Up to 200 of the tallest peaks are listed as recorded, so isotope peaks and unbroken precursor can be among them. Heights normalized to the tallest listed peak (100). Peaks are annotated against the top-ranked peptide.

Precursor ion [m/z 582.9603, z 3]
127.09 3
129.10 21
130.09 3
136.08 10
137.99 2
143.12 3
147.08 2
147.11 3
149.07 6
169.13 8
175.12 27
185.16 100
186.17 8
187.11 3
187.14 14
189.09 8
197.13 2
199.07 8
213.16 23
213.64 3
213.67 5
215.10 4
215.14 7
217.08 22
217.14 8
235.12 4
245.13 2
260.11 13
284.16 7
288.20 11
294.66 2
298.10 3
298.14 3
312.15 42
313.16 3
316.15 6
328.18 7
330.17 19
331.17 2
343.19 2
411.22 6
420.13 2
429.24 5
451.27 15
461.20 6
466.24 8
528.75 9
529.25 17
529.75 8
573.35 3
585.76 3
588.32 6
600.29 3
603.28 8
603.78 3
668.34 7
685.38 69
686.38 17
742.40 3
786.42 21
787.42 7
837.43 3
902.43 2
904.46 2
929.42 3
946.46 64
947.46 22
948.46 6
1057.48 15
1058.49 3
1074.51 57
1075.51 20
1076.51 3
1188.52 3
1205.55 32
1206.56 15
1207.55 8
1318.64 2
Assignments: y1 +R at 175.12, y2 +I at 288.20, y3 +Y at 451.27, y4 +H at 588.32, y4++ at 294.66, y5 +P at 685.38, y5++ at 343.19, y6 +T at 786.42, y7 +C(cam) at 946.46, y8 +Q at 1074.51, y9 +M at 1205.55, y9++ at 603.28, y10 +L at 1318.64, b2 +LV at 213.16, b3 +D at 328.18, b4 +T at 429.24, y5-NH3 at 668.34, y7-NH3 at 929.42, y8-NH3 at 1057.48, y8-H2O++ at 528.75, y8-NH3++ at 529.25, y9-NH3 at 1188.52, b4-H2O at 411.22, a2 at 185.16, internal-VD-CO at 187.11, internal-TL-CO at 187.14, internal-DT-CO at 189.09, internal-TL-H2O at 197.13, internal-DT-H2O at 199.07, internal-VD at 215.10, internal-TL at 215.14, internal-DT at 217.08, internal-PH at 235.12, internal-MQ at 260.11, internal-VDT-H2O at 298.14, internal-DTL-H2O at 312.15, internal-VDT at 316.15, internal-DTL at 330.17, internal-MQC(cam) at 420.13, internal-DTLM at 461.20, Imm-Y at 136.08, a2 isotope at 186.17, internal-DTL-H2O isotope at 313.16, internal-DTL isotope at 331.17, y8-NH3++ isotope at 529.75, y9++ isotope at 603.78, y5 isotope at 686.38, y6 isotope at 787.42, y7 isotope at 947.46, y7 2nd isotope at 948.46, y8-NH3 isotope at 1058.49, y8 isotope at 1075.51, y8 2nd isotope at 1076.51, y9 isotope at 1206.56
Peptide call: LVDTLMQC(cam)TPHYIR
Confidence: very strong
Modified residues: carbamidomethylation on C8
Molecular formula: C76H123N21O22S2
Cleavages seen: 12 of 13
Observed mass: 1745.859 Da
Residues the ladder does not order: L1-V2

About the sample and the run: Organism(s): Dreissena polymorpha. Protein digestion was performed with trypsin. Data acquired on Q Exactive.